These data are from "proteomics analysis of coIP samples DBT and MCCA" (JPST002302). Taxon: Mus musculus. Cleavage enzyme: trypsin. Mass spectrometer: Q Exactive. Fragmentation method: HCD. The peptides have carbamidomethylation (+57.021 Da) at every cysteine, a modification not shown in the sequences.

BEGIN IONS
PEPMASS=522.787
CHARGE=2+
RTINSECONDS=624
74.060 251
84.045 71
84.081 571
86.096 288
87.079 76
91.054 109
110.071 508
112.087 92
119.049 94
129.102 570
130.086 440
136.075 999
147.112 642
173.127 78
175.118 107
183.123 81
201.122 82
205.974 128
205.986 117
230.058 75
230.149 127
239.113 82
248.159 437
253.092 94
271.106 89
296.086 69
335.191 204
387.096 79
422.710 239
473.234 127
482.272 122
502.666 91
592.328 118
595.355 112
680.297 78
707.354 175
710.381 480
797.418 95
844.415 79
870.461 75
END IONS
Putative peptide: (+26.02)-RAEVLDSTK
Conf.: likely
Observed mass: 1043.559 Da
Ion assignments: 74.06 -> immonium T, 84.05 -> immonium E-H2O, 84.08 -> immonium K-NH3, 86.10 -> immonium L/I, 112.09 -> immonium R-NH3, 129.10 -> y1-H2O, 130.09 -> y1-NH3, 147.11 -> y1, 183.12 -> b1, 230.15 -> y2-H2O, 248.16 -> y2, 335.19 -> y3, 482.27 -> b4, 595.36 -> b5, 710.38 -> b6, 797.42 -> b7